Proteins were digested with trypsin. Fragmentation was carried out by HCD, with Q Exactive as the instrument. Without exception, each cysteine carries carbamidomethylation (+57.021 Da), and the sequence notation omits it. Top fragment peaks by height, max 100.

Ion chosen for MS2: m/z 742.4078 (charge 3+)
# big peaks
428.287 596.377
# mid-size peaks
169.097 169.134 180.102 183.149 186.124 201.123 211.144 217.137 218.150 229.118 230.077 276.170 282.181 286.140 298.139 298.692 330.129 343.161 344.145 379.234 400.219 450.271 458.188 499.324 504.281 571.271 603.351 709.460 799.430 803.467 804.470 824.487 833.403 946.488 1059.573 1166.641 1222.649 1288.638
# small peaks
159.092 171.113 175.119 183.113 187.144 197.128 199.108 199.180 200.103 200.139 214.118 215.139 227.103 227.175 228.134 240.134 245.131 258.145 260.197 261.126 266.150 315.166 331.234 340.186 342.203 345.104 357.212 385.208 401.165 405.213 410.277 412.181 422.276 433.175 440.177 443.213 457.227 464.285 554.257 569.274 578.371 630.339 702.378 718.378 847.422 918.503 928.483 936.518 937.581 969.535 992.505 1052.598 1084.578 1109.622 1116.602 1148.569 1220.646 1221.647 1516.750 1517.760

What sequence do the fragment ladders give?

Neutral precursor mass: 2224.202 Da, from m/z 742.4078 at charge 3+.

y series | from C-terminus | start H2O + H+ (19.018):
y2 218.150: +199.132 = maybe A + K; order not shown
y3 331.234: +113.084 = L/I
y4 428.287: +97.053 = P
y5 499.324: +71.037 = A
y6 596.377: +97.053 = P
y7 709.460: +113.083 = L/I
y8 824.487: +115.027 = D
y10 1052.598: +228.111 = maybe D + L/I, or E + V, or M + P; order not shown
y11 1109.622: +57.024 = G
y12 1166.641: +57.019 = G
Gap from the last y ion to MH+: 1058.57 = residues left unassigned

b series from the N-terminal end, starting value H+ (1.007):
b2 276.170: +275.163 = maybe F + K; order not shown
b3 405.213: +129.043 = E
b4 504.281: +99.068 = V
b5 603.351: +99.070 = V
b6 718.378: +115.027 = D
b7 833.403: +115.025 = D
b8 946.488: +113.085 = L/I
b9 1059.573: +113.085 = L/I
b10 1116.602: +57.029 = G
b12 1288.638: +172.036 = maybe D + G; order not shown
b14 1516.750: +228.112 = maybe D + L/I, or E + V, or M + P; order not shown

b 1288.638 plus y 1052.598 differs from the neutral mass plus two protons by 115.02 = D
b 1288.638 plus y 824.487 differs from the neutral mass plus two protons by 113.09 = L/I

So far the sequence reads [gap 275.163]EVVDDLLGGDLDLPAPL[gap 199.132], with masses in place of the unread parts. I and L are not distinguished.

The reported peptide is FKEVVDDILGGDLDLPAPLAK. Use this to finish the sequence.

275.163: FK, 275.163 by calculation
199.132: AK, 199.132 by calculation
Whole peptide: calculated 2224.199 Da, measured 2224.202.

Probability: 0.99
Peaks accounted for: 218.150 [y2] | 331.234 [y3] | 428.287 [y4] | 499.324 [y5] | 596.377 [y6] | 298.692 [y6^2] | 709.460 [y7] | 824.487 [y8] | 1052.598 [y10] | 1109.622 [y11] | 1166.641 [y12] | 276.170 [b2] | 405.213 [b3] | 504.281 [b4] | 603.351 [b5] | 718.378 [b6] | 833.403 [b7] | 946.488 [b8] | 1059.573 [b9] | 1116.602 [b10] | 1288.638 [b12] | 1516.750 [b14] | 200.139 [y2-H2O] | 201.123 [y2-NH3] | 410.277 [y4-H2O] | 928.483 [b8-H2O] | 169.097 [int. PA] | 171.113 [int. LG] | 183.149 [int. LP-CO] | 199.180 [int. IL-CO] | 211.144 [int. LP] | 227.175 [int. IL] | 228.134 [int. LGG] | 229.118 [int. EV] | 230.077 [int. GGD] | 240.134 [int. KE-H2O] | 258.145 [int. KE] | 266.150 [int. PAP] | 282.181 [int. LPA] | 286.140 [int. GDL] | 330.129 [int. VDD] | 342.203 [int. DIL] | 343.161 [int. LGGD] | 344.145 [int. DDI] | 357.212 [int. KEV] | 379.234 [int. LPAP] | 401.165 [int. GDLD] | 443.213 [int. EVVD] | 450.271 [int. PAPLA] | 457.227 [int. DDIL] | 1517.760 [b14 13C]